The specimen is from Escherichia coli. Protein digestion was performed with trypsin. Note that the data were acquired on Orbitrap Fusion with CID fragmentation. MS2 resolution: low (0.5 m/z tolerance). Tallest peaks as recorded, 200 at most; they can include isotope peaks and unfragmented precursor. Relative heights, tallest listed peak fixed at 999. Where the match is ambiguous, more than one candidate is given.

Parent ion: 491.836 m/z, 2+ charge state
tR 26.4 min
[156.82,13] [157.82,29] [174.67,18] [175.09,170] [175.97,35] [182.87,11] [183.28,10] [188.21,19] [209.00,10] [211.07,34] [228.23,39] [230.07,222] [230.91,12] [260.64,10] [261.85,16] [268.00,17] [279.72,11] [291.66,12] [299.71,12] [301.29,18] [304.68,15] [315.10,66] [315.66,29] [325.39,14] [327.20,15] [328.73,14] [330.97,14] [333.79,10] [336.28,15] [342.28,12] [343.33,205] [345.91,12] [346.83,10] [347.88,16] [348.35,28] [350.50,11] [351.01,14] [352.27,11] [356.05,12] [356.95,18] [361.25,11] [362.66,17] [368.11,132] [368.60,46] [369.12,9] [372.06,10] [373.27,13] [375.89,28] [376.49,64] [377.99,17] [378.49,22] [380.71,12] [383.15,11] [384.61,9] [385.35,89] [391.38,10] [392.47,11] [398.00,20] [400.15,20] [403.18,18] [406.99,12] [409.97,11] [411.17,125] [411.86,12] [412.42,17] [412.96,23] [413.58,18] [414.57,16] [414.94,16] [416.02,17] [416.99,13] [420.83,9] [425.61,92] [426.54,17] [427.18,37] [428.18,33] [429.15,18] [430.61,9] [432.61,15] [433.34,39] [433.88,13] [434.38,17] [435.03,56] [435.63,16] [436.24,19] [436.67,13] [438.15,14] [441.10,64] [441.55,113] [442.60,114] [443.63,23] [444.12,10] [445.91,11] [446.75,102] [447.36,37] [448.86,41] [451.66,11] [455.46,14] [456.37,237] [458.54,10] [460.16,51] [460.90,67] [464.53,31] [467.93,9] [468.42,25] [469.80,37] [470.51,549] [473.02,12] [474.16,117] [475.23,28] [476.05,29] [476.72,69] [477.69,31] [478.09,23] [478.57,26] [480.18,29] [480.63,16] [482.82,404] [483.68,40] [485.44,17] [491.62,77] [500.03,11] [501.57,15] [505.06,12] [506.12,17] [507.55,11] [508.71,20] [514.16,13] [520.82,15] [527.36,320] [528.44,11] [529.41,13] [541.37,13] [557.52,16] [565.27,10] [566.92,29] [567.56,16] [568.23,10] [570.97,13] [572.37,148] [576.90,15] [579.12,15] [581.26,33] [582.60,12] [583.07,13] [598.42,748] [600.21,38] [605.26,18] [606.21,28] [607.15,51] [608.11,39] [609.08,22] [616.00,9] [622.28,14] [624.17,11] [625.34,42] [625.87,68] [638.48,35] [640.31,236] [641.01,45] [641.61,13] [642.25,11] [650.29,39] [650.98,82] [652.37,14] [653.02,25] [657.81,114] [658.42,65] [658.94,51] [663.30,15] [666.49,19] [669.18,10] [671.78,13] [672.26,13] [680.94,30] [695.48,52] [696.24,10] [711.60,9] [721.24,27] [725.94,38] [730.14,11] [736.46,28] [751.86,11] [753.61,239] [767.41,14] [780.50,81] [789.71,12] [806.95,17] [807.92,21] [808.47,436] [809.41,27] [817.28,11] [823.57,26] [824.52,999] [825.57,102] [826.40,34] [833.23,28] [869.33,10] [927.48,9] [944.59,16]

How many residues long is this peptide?
Number of residues: 7.

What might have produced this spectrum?
[TMT6plex]-LIAAPLR
Certainty: fairly confident, 95%

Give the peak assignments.
598.42: b4, 808.47: b6, 482.82: parent-H2O++, 527.36: y5 or b3, 456.37: b2 or y4, 640.31: y6, 343.33: b1, 175.09: y1, 368.11: y3-NH3, 385.35: y3, 780.50: a6, 695.48: b5, 809.41: b6 isotope

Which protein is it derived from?
UDP-N-acetylglucosamine--N-acetylmuramyl-(pentapeptide) pyrophosphoryl-undecaprenol N-acetylglucosamine transferase (murG, Q8X9Y8), residues 73 to 79.

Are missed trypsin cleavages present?
There are none.